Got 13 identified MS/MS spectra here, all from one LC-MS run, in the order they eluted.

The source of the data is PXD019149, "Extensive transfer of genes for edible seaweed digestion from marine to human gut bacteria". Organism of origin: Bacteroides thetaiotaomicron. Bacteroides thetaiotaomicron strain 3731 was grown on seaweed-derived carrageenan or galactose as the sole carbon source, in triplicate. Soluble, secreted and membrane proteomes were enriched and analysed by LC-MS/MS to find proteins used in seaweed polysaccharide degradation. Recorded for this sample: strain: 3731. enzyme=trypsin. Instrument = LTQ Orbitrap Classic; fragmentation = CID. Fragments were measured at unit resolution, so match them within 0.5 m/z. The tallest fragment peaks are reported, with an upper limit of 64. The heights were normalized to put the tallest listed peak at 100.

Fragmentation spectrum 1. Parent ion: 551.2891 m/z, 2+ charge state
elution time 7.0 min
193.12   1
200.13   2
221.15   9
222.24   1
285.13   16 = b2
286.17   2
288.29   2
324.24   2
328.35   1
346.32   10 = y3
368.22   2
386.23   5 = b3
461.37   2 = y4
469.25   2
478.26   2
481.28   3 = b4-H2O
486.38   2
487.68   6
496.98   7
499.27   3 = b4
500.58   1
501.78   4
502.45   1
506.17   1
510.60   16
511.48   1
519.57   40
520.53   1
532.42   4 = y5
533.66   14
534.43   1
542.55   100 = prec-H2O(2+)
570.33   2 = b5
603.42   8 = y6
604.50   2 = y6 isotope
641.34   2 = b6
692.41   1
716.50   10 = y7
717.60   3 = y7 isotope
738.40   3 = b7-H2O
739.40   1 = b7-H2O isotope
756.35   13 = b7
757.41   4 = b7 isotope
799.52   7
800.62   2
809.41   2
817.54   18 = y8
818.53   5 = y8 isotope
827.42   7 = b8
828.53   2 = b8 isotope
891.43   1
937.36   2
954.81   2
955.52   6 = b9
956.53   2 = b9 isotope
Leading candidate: M[+15.9949]HTIAADAKK (99%)
Calculated mass: 1100.5648 Da; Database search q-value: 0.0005

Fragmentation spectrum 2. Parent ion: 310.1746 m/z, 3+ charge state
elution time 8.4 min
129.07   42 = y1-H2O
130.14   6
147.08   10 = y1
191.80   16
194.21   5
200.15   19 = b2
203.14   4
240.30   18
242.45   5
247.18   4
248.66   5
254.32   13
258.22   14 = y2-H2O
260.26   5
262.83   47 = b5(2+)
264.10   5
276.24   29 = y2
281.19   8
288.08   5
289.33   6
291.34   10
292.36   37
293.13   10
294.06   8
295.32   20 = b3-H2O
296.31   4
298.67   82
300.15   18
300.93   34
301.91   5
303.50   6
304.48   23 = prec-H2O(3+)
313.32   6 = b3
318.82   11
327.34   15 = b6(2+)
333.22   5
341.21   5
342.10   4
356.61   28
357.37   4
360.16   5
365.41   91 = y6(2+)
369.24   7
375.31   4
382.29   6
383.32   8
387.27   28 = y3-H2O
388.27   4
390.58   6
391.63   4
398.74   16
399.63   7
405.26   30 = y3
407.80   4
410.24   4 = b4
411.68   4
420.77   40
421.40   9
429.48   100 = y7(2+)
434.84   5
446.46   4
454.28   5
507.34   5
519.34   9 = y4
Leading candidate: AKLPNEEK (99%)
Calculated mass: 927.5025 Da; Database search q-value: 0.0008

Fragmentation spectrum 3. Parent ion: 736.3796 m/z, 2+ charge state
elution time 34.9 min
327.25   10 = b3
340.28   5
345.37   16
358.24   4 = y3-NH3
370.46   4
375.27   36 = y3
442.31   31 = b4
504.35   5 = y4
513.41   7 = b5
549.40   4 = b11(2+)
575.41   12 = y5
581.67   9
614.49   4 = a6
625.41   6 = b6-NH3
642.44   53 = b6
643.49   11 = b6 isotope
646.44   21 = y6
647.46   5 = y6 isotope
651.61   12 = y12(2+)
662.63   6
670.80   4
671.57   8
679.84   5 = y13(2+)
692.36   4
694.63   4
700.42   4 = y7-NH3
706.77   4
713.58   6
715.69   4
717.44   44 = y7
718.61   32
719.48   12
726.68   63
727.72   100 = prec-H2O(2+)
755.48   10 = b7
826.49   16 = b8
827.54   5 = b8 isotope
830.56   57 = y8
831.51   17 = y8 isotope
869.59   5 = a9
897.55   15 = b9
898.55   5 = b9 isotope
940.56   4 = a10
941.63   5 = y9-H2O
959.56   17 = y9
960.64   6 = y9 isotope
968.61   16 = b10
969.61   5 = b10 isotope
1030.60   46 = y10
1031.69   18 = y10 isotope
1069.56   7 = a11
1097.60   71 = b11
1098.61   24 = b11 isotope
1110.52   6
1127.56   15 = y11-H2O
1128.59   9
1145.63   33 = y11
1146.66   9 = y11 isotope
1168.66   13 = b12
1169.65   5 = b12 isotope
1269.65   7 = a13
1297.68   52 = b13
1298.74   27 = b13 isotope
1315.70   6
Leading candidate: IGRDAEIAAAEAER (99%)
Calculated mass: 1470.7427 Da; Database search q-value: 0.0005

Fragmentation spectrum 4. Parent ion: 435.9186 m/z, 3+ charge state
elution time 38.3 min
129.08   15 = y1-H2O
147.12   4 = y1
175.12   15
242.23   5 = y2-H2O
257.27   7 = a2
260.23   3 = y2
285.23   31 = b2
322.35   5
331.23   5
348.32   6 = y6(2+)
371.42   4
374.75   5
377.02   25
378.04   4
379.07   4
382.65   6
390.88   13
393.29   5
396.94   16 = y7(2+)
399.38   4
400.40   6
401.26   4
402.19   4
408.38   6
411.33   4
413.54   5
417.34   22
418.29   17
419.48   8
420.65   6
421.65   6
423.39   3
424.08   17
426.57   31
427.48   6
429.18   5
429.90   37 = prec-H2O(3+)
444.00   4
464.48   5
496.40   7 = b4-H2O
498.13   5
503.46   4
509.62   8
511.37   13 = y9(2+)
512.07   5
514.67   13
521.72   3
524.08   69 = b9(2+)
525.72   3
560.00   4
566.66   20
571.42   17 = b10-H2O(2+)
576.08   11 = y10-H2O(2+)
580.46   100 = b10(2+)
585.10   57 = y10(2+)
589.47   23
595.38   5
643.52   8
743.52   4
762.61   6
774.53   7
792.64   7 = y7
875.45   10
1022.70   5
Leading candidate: HFTKPQVAHIK (99%)
Calculated mass: 1304.7353 Da; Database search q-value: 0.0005

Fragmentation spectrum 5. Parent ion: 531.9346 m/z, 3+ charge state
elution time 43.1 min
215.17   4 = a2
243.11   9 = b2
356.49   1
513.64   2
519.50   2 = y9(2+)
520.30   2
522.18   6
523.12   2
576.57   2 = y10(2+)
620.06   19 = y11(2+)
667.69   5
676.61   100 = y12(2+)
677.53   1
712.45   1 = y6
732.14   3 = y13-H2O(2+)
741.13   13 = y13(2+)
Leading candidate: IEISNTSHPFYTGK (90%)
Calculated mass: 1592.7835 Da; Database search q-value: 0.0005

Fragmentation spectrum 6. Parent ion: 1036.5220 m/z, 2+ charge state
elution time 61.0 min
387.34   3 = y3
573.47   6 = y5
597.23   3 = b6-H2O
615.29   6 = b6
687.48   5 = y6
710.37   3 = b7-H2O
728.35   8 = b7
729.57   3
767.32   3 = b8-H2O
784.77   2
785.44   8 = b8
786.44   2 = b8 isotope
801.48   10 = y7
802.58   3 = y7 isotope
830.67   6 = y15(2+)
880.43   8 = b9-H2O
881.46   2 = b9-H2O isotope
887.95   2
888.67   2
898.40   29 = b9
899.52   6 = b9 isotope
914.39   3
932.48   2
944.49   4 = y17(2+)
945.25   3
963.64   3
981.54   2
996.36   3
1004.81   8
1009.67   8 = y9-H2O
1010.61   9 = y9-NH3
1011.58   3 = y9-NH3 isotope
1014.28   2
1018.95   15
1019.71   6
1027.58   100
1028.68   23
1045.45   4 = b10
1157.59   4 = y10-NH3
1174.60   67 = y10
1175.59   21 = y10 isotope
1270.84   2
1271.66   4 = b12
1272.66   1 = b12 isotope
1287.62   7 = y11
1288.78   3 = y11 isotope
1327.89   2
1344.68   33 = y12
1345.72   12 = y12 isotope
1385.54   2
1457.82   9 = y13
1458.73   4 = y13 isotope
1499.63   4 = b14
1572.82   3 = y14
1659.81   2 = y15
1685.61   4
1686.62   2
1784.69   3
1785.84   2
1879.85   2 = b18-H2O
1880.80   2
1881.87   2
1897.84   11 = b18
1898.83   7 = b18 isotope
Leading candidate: AIIDSDLGIM[+15.9949]PENNGEVIR (99%)
Calculated mass: 2071.0256 Da; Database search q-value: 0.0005

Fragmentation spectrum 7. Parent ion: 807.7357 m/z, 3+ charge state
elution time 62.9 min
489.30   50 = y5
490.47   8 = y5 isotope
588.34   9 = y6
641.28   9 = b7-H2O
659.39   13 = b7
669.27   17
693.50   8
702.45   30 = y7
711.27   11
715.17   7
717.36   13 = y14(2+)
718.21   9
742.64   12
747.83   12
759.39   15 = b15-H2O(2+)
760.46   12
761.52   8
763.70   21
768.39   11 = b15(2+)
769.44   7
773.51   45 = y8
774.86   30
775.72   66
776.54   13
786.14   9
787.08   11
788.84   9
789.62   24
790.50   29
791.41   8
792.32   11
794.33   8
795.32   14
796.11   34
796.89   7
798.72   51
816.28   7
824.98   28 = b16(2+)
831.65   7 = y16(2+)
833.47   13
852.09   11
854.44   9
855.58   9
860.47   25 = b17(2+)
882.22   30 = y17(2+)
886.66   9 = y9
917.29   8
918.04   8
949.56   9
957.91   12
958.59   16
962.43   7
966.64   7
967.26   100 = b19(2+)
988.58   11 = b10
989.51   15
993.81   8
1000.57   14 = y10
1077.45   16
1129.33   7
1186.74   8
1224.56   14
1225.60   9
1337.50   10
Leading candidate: GTTQGTITDIDGNFNLANVPSSAK (90%)
Calculated mass: 2420.1819 Da; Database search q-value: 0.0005

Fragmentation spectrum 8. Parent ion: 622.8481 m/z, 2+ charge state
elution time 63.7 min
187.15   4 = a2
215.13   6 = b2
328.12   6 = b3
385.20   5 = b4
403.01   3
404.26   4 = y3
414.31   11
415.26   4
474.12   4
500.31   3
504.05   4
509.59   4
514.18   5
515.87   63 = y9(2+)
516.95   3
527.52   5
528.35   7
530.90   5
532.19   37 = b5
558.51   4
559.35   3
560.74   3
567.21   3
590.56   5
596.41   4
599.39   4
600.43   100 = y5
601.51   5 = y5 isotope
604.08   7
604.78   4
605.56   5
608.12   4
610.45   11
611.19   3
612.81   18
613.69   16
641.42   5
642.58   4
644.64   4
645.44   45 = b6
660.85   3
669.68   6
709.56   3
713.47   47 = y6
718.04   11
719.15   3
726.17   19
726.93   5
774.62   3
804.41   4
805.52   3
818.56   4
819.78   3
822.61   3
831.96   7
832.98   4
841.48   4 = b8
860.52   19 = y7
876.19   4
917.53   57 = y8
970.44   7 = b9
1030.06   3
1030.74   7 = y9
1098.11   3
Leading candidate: DVIGFIPVEQK (99%)
Calculated mass: 1243.6812 Da; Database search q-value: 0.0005

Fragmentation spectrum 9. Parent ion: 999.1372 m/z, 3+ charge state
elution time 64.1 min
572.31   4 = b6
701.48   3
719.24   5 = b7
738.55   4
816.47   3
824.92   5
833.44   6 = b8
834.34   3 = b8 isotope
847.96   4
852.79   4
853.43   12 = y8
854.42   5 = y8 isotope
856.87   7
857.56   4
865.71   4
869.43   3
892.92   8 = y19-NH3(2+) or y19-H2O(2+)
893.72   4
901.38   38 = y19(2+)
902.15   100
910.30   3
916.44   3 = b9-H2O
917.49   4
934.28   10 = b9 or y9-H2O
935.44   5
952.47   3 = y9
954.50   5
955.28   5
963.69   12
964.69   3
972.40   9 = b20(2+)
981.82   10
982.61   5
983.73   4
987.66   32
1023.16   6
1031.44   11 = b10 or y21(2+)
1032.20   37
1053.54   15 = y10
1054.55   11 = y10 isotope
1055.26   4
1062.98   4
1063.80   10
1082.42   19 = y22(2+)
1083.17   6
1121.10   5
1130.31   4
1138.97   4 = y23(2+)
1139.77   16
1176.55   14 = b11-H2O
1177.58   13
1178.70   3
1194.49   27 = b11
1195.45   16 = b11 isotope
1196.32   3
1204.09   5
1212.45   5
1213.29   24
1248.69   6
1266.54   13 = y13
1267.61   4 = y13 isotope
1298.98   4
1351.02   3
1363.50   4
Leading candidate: ATVQTAFNTPYPGPNGIGGVTVDGNSSDMK (90%)
Calculated mass: 2994.4029 Da; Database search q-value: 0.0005

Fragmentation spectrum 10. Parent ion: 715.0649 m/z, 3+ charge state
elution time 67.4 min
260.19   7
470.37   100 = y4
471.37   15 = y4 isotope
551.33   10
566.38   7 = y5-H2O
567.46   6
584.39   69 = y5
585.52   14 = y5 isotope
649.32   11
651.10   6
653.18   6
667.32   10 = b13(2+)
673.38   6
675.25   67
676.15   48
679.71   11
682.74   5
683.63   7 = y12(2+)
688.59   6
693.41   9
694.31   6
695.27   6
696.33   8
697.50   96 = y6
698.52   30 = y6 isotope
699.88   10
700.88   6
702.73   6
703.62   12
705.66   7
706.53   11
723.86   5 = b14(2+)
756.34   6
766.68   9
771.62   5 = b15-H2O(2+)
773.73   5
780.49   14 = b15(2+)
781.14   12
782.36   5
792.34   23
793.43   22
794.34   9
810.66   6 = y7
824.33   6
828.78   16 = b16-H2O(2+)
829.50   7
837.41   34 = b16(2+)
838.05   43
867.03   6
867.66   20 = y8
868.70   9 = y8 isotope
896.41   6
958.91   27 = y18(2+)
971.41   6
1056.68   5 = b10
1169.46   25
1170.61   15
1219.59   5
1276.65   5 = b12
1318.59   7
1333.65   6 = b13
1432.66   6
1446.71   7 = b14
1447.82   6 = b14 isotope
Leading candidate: VKPGGILIYDGYGIINPPTR (90%)
Calculated mass: 2142.1837 Da; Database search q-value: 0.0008

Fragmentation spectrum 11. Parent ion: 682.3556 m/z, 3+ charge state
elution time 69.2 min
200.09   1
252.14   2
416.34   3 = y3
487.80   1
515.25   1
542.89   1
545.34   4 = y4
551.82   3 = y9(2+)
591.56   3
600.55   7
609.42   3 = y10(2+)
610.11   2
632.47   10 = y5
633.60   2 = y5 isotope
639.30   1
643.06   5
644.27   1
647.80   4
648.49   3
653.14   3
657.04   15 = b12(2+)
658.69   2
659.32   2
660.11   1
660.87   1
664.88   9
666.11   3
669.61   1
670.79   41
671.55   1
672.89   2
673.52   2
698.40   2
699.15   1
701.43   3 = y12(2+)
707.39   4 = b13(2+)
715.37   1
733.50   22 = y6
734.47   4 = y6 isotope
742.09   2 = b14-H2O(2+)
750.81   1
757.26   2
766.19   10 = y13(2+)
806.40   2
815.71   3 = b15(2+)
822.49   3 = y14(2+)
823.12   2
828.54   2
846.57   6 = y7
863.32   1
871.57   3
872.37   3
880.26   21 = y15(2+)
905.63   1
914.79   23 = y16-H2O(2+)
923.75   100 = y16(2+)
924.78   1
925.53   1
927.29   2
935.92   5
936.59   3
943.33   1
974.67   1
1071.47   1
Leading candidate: AQSDIEALDKQLTSELQR (99%)
Calculated mass: 2044.0437 Da; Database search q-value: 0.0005

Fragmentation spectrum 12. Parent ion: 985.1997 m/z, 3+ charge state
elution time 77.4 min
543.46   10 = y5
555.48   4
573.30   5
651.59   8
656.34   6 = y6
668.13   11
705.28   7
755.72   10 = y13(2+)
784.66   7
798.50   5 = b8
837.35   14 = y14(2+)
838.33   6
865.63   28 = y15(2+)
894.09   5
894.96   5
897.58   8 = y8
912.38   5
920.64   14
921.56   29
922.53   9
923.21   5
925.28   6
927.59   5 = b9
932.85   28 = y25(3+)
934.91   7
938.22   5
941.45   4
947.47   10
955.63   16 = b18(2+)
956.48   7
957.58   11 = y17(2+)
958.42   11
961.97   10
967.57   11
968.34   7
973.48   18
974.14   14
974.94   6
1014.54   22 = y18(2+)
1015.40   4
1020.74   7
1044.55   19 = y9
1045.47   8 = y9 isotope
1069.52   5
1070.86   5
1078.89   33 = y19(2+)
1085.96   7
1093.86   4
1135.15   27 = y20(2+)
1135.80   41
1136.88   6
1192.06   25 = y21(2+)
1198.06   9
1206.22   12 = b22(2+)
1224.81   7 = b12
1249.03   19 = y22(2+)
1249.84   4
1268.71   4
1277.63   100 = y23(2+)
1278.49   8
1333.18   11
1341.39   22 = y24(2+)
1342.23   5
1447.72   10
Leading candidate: ASNQGNIIELALGYTHNIFIQLPAEVK (99%)
Calculated mass: 2952.5709 Da; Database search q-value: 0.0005

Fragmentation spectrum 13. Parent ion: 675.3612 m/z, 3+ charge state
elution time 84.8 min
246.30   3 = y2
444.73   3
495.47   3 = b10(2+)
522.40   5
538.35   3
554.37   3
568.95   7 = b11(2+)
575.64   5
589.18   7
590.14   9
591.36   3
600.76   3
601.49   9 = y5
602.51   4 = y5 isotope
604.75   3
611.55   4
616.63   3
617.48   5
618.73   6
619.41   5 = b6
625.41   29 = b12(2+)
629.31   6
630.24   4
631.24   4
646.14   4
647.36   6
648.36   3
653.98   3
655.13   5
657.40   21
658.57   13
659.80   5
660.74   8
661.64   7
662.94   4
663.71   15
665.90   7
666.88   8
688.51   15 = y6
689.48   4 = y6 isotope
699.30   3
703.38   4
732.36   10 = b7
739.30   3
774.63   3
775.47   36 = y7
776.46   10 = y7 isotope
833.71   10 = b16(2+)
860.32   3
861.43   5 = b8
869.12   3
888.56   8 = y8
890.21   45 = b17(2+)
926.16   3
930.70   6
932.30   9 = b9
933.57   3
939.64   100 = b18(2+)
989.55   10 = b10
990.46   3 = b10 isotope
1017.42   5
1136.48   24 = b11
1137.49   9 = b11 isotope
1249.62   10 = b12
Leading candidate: VGISDFIEAGFISSNQLVK (99%)
Calculated mass: 2023.0626 Da; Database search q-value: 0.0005